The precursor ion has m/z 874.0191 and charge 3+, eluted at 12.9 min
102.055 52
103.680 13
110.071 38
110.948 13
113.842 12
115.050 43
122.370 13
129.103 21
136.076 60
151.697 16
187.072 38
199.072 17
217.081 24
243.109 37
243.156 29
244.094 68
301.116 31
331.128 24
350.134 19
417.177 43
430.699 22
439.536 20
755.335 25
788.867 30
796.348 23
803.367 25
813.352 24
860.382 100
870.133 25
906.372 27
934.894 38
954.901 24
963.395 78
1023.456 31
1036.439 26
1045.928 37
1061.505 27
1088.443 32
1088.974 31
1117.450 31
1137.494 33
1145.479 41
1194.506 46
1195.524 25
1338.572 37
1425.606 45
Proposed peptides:
1. GGESGGSYGGGEEASGSGGGYGGGSGKSSHS (confidence 0.99)
Error: +0.5 ppm | Bond coverage: 17 of 30 | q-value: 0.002 | Protein: Keratin, type I cytoskeletal 9 (KRT9, P35527) | Location: 593-623 | Taxon: Homo sapiens | Observed mass: 2619.035 Da | Residues whose order the peaks leave open: S7-Y8, G11-E12, E13-A14, G16-S17, G23-K27, H30-S31
Annotated peaks: {"y10": 860.382, "y23++": 963.395, "b3": 244.094, "imm Y": 136.076, "imm E": 102.055, "y14": 1194.506, "y17": 1425.606, "b2": 115.050, "y4": 417.177, "y27++": 1145.479, "imm H": 110.071, "int. GE": 187.072, "y22++": 934.894, "y16": 1338.572, "y2": 243.109, "y13": 1137.494, "y25++": 1088.443, "y11": 1023.456, "int. GGGE": 301.116, "y21++": 906.372, "y9": 803.367, "y23-NH3++": 954.901, "int. ES": 217.081, "y19++": 813.352, "b4": 331.128, "y10++": 430.699, "int. ES-H2O": 199.072}

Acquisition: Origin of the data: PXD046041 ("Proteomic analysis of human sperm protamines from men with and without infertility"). In terms of species, the sample is from Homo sapiens. Recorded for this sample: material: sperm; extract: acid-extracted protamines, gel bands of protamine 1 and 2. Digest: chymotrypsin. Mass spectrometer: Orbitrap Fusion Lumos.